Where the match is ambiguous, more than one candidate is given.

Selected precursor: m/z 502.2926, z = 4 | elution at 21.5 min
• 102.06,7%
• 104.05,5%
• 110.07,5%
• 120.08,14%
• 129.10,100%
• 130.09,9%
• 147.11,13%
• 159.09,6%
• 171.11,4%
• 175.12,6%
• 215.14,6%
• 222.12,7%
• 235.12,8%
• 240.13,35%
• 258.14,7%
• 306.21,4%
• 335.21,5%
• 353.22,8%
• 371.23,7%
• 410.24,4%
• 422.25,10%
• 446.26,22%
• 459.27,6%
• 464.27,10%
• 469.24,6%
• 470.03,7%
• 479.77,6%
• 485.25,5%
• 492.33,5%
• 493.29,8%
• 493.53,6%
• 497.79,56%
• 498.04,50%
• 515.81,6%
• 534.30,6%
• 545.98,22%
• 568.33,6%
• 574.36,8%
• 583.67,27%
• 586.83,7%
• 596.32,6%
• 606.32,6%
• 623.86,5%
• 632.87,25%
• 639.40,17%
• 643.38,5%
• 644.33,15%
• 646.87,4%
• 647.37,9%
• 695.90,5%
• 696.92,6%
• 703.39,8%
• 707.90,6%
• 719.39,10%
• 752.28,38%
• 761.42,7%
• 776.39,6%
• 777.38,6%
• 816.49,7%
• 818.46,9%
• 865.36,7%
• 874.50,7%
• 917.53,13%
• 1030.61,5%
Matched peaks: a1 102.06, Imm-H 110.07, y1-H2O 129.10, y1-NH3 130.09, y1 147.11, Imm-W 159.09, internal-LG 171.11, internal-IT 215.14, internal-PH 235.12, b2-H2O 240.13, b2 258.14, b3-H2O 353.22, b3 371.23, b4-H2O 410.24, y11 3+ 422.25, y4 446.26, y8 2+ 459.27, y16 4+ 470.03, b8-H2O 2+ 479.77, parent-H2O 4+ 497.79, parent-NH3 4+ 498.04, y9 2+ 515.81, y14 3+ 545.98, y5 574.36, y15 3+ 583.67, b10-H2O 2+ 586.83, b5-H2O 596.32, y11-H2O 2+ 623.86, y11 2+ 632.87, b11-H2O 2+ 643.38, b12-H2O 2+ 707.90, y7 816.49, y14 2+ 818.46, y8 917.53, y9 1030.61
Possible sequences:
* EKLGWKPHITLEKGLEK: 99%
Mods: none
Elemental formula: C93H152N24O25
Precursor mass error: +2.6 ppm
Intensity explained: 68%
Backbone bonds with an ion: 10 of 16
Protein match: UDP-glucuronate decarboxylase (Amuc_1726, B2UMI8)
Position in protein: 285-301

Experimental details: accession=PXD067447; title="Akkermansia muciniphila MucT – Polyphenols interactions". The specimen is from Akkermansia muciniphila ATCC BAA-835. Recorded for this sample: strain: MucT (ATCC BAA-835); material: cells; medium: basal medium; treatment: vehicle control; time: 21 h. The proteins had been digested by trypsin. Fragmentation: HCD; instrument: Orbitrap Exploris 480.